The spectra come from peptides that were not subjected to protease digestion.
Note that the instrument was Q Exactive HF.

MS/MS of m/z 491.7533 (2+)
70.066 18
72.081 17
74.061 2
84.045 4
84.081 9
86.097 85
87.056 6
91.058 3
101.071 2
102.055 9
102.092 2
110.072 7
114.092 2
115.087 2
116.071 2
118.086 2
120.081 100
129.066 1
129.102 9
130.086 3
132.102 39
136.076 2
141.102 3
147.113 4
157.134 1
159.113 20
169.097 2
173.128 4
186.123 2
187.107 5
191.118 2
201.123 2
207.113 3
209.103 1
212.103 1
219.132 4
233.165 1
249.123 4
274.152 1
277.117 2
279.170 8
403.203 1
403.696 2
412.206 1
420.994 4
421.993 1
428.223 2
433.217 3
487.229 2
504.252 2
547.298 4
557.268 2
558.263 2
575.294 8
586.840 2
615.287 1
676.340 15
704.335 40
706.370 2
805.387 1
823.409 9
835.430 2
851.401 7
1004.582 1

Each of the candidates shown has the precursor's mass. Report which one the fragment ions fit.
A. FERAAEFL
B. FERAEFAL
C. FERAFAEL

Candidate A. The b and y ions that match come to 9 for A, 6 for B and 6 for C.

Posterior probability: 0.99
Labelled peaks: 84.045 -> imm(E-H2O) | 86.097 -> imm(L/I) | 102.055 -> imm(E) | 114.092 -> y1-H2O | 120.081 -> imm(F) | 132.102 -> y1 | 249.123 -> a2 | 277.117 -> b2 | 279.170 -> y2 | 428.223 -> int. ERAA | 433.217 -> b3 | 487.229 -> b4-NH3 | 504.252 -> b4 | 547.298 -> a5 | 558.263 -> b5-NH3 | 575.294 -> b5 | 676.340 -> a6 | 704.335 -> b6 | 823.409 -> a7 | 835.430 -> y7 | 851.401 -> b7